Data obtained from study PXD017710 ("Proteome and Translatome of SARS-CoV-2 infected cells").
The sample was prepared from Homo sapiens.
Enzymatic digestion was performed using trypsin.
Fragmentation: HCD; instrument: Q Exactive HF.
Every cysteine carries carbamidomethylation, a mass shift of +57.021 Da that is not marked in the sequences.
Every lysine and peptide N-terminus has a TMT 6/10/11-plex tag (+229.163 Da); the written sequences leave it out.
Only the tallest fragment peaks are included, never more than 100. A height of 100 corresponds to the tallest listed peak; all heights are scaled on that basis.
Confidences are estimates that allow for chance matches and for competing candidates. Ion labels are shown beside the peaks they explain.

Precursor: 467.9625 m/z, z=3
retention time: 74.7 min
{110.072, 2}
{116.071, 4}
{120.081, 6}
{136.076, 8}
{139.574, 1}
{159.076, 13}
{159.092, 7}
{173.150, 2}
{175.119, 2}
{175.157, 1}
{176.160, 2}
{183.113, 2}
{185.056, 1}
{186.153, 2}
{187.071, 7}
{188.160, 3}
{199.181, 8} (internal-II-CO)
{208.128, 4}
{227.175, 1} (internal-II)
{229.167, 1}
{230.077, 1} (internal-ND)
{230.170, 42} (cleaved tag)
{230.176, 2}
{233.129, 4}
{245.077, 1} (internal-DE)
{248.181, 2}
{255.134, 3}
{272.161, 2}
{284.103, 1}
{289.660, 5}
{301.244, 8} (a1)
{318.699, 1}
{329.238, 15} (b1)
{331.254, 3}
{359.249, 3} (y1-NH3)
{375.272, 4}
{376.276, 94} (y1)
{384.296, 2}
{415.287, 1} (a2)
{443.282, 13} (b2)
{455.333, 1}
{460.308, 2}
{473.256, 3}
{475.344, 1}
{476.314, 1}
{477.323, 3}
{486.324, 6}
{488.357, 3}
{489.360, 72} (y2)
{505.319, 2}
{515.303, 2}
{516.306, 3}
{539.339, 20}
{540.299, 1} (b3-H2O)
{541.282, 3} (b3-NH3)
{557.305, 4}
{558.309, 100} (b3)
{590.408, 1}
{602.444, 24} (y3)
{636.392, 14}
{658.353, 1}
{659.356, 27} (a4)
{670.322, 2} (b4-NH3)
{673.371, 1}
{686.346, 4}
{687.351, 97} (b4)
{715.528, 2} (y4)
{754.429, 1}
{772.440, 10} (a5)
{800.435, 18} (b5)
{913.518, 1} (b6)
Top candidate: VNDEIIIK, 99%
Modified residues: only the fixed ones; Precursor mass error: +0.9 ppm; Cleavages seen: 7 of 7; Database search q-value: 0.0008; Species: Homo sapiens; Measured neutral mass: 1400.866 Da; Order not fixed by the main ion series: none